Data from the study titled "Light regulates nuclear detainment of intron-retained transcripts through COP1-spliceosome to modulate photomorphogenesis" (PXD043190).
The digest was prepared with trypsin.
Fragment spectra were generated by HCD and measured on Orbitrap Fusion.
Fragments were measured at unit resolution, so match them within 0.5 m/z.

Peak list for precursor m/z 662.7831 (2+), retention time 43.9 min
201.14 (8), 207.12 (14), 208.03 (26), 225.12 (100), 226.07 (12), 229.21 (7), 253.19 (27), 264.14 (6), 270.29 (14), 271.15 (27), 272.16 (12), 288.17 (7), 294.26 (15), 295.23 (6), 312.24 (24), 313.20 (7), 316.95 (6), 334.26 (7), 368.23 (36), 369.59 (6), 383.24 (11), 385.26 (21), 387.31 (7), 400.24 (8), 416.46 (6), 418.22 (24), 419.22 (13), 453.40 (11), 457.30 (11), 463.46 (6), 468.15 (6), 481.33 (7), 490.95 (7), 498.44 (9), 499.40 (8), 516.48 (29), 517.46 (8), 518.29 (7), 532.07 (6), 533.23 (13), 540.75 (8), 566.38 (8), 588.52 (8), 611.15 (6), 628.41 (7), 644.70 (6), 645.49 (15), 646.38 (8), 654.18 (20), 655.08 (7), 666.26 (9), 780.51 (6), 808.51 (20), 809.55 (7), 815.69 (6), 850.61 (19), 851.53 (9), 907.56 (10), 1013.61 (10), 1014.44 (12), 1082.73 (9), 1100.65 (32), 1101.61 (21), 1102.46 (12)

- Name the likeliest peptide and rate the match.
  SHSYGEFVFDH
Match confidence: almost certain

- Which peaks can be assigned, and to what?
  207.12  b2-H2O
225.12  b2
253.19  y2-H2O
271.15  y2
294.26  b3-H2O
312.24  b3
400.24  y3-H2O
418.22  y3
457.30  b4-H2O
654.18  precursor-H2O^2+
780.51  a7
808.51  b7
809.55  b7 iso1
850.61  y7
851.53  y7 iso1
907.56  b8
1013.61  y8
1100.65  y9
1101.61  y9 iso1

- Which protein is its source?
  Uncharacterized protein (At2g23390, A0A178W2B7), residues 159 to 169; number of other genes with the same peptide: 1.